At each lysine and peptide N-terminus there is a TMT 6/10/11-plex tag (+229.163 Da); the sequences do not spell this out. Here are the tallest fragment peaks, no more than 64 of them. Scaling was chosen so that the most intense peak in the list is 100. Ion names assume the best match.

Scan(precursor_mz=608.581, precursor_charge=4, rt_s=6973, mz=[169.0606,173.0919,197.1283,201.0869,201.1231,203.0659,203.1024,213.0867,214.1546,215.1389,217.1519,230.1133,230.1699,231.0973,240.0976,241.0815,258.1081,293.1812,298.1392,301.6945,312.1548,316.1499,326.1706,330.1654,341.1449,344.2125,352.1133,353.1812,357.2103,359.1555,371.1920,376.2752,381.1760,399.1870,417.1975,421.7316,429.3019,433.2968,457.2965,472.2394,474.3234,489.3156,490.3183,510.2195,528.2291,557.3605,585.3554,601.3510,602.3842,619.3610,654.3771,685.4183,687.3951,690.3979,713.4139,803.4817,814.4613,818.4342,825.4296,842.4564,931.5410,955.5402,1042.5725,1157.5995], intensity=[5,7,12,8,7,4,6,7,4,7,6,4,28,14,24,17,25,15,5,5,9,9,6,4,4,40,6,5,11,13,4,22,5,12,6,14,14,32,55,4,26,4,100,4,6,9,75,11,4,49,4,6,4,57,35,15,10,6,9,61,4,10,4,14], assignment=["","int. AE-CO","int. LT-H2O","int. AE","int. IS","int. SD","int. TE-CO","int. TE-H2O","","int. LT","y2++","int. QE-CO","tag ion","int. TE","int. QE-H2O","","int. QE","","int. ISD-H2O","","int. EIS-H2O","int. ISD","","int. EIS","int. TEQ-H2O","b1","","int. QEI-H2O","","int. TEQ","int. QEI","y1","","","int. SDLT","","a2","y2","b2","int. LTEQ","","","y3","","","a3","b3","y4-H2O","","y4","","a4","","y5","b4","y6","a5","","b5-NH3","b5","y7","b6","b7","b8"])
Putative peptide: NLQQEISDLTEQIAEGGK (0.99)
Molecular formula: C98[13C]8H177N25[15N]2O37 | Calculated mass: 2430.3008 Da | Intensity explained: 84% | Bonds covered: 15 of 17 | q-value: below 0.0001 | Neutral mass: 2430.295 Da | Stretches of unproven order: L9-E11

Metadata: Derived from Equus caballus. Sample conditions: strain: Thoroughbred; material: gluteus medius muscle; mixed groups: 5 RER-susceptible and 5 control horses in one TMT11 multiplex. Proteolysis was carried out with trypsin. Instrument | Q Exactive HF.